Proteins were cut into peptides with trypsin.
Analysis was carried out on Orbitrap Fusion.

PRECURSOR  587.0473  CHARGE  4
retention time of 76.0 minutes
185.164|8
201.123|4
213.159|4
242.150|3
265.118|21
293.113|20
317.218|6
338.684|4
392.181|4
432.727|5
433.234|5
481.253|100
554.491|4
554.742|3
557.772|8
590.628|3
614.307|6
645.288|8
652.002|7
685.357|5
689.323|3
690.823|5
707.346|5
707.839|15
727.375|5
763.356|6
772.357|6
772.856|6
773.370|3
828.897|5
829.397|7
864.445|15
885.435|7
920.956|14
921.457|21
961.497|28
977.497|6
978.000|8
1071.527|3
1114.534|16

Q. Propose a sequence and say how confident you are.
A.
#1 YEVLALLYHEPPEDDKASQK (confidence 99%)

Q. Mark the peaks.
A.
mz,ion
921.457,y16^2+i
265.118,a2
293.113,b2
1114.534,y10
920.956,y16^2
557.772,y10^2
978.000,y17^2+i
885.435,y15^2
652.002,y17^3
829.397,y14^2+i
772.856,y13^2+i
614.307,y16^3
977.497,y17^2
772.357,y13^2
828.897,y14^2
690.823,y12^2
338.684,y6^2
392.181,b3
590.628,y15^3

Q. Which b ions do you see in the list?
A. b2 and b3.

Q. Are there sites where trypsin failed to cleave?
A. 1: after K16.

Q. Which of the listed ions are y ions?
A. y6, y10, y12, y13, y14, y15, y16 and y17.